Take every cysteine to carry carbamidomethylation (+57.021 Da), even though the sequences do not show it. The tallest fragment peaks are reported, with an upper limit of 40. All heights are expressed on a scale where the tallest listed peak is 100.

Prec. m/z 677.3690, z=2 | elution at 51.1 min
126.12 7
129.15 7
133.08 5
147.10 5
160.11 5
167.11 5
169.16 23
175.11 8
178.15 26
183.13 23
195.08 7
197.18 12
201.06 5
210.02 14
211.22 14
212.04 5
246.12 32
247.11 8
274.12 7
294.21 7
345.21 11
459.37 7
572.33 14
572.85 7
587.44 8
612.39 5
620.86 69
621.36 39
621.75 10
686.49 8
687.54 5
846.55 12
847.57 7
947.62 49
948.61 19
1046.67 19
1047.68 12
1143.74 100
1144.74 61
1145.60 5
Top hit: IPPVTCVQNGLR [confident]
Elemental formula: C58H100N18O17S
Matched intensity: 64%
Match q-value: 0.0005
Specificity: one end was not made by the enzyme
Peak labels: y1 +R = 175.11; y3 +GL = 345.21; y4 +N = 459.37; y5 +Q = 587.44; y6 +V = 686.49; y7 +C = 846.55; y8 +T = 947.62; y9 +V = 1046.67; y10 +P = 1143.74; y10(2+) = 572.33; y11(2+) +P = 620.86; b2 +IP = 211.22; a2 = 183.13; y7 13C = 847.57; y8 13C = 948.61; y9 13C = 1047.68; y10 13C = 1144.74

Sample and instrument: Proteins were digested with trypsin. Fragmentation by HCD. Fragment tolerance: 0.5 m/z.